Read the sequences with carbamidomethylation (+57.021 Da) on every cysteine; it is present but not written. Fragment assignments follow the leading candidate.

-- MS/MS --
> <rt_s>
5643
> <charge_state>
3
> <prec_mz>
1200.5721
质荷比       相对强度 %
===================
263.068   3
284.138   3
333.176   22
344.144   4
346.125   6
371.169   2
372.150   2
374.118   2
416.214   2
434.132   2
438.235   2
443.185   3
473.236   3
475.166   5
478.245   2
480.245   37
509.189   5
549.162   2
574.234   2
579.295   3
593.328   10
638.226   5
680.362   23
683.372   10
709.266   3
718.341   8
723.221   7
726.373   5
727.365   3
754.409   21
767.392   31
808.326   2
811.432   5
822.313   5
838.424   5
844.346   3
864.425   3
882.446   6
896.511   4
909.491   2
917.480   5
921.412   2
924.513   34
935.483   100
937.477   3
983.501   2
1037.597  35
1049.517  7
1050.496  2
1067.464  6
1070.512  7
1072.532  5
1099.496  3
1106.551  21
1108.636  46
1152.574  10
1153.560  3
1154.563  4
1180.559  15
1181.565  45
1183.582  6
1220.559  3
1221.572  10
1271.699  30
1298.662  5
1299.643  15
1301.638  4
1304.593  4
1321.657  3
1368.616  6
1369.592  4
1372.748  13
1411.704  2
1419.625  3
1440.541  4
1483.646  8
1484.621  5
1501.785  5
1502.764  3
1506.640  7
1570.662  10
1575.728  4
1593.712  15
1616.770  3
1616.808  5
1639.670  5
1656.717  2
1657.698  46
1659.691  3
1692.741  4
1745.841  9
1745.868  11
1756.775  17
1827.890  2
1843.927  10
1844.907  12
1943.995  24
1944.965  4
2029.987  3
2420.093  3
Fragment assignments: 935.483 is y9; 1108.636 is b12; 1181.565 is b23-H2O++; 480.245 is y4; 1037.597 is b11; 924.513 is b10; 767.392 is y7; 1271.699 is b13; 1943.995 is b19; 680.362 is y6; 333.176 is y3; 1106.551 is y11; 754.409 is b8; 1372.748 is b14; 1745.868 is b17; 683.372 is b7; 593.328 is y5; 1049.517 is y10; 346.125 is internal-TED; 475.166 is internal-TEDE; 838.424 is y8; 1616.808 is b16; 1501.785 is b15; 811.432 is b9; 917.480 is y9-H2O; 509.189 is internal-YTED; 344.144 is internal-DEV; 864.425 is b17-H2O++; 473.236 is b5; 263.068 is internal-DM(+15.99); 434.132 is internal-DM(+15.99)NG; 374.118 is internal-EDE; 416.214 is b4; 1656.717 is y16; 1827.890 is b18-NH3
Top candidate: KASEGPLAGILAYTEDEVVSSDM(+15.99)NGNPASSIFDAK 0.99
Modified residues: oxidation on M23 | Mass error: -1.1 ppm | Matched intensity: 61% | Backbone bonds with an ion: 23 of 34 | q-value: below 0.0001 | Taxon: Sordaria macrospora | Observed mass: 3598.694 Da

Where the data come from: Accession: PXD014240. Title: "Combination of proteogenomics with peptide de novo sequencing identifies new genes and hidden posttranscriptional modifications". This one is from Sordaria macrospora. Protease for the digest: trypsin.